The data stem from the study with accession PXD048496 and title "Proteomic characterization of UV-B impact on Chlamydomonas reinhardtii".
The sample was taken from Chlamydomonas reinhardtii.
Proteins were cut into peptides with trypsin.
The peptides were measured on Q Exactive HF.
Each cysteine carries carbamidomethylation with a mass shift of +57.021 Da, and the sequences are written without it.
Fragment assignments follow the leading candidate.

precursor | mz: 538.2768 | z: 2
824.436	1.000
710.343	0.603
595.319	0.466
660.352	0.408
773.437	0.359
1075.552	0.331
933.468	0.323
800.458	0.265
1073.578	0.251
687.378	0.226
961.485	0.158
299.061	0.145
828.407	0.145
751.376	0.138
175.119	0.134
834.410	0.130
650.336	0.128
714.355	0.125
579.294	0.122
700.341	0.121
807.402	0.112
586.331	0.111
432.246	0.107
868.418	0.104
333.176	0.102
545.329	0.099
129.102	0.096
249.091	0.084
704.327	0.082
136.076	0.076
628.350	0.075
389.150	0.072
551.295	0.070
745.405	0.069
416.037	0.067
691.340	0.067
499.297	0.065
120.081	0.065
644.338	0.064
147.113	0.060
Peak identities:
y6: 660.35
y7: 773.44
y8: 933.47
y4: 432.25
y3: 333.18
y5: 545.33
y1-H2O: 129.10
int. CLD: 389.15
y1: 147.11
Peptide call: AACLDLVGEK (99%)
Mods: only the fixed ones
Elemental formula: C45H78N12O16S
Precursor mass error: +1.0 ppm
Share of listed intensity explained: 22%
Backbone bonds with an ion: 7 of 9
Protein's organism: Chlamydomonas reinhardtii
Observed mass: 1074.539 Da
Order taken from the database: G8-E9